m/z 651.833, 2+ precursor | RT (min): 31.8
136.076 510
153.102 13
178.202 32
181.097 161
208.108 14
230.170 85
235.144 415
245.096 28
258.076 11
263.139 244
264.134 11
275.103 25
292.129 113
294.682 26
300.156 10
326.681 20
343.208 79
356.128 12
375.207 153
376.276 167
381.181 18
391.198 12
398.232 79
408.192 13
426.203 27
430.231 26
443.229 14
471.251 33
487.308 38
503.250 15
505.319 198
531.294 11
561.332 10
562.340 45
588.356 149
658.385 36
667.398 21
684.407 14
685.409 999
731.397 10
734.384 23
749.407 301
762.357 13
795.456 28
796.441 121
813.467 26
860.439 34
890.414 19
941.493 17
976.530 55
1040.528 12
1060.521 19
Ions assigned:
immonium Y: 136.076
whole tag: 230.170
a2: 235.144
PM(ox) internal: 245.096
b2: 263.139
YQ-CO internal: 264.134
YQ internal: 292.129
y4-CH4SO^2+: 343.208
y4^2+: 375.207
y1: 376.276
VYQ internal: 391.198
b3-H2O: 408.192
b3: 426.203
y5-H2O^2+: 430.231
y2-H2O: 487.308
y2: 505.319
y3-CH4SO: 588.356
y4-CH4SO: 685.409
y4-H2O: 731.397
y4: 749.407
y5-CH4SO: 813.467
y5-NH3: 860.439
y6-CH4SO: 976.530
y6: 1040.528
Ranked matches:
- YVYQPM(ox)EK(tmt)	98%
Modified residues: oxidation on M6 and a TMT 6/10/11-plex tag on K8; Theoretical neutral mass: 1301.6529 Da; Matched intensity: 81%; Cleavages seen: 5 of 7; Protein match: Coatomer subunit delta (Arcn1, Q5XJY5); Position in protein: 56-63; Protein's organism: Mus musculus; Neutral mass: 1301.651 Da

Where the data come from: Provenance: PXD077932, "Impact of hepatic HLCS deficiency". The sample was sourced from Mus musculus. Conditions of this sample: run type: fraction series; material: liver; genotype: Hlcs floxed; time: 24 h fasted; tmt mix: eGFP-injected control and iCre-injected Hlcs liver knockout; fraction: 21. The protease here was trypsin. Precursors were fragmented using HCD; instrument: Orbitrap Fusion Lumos.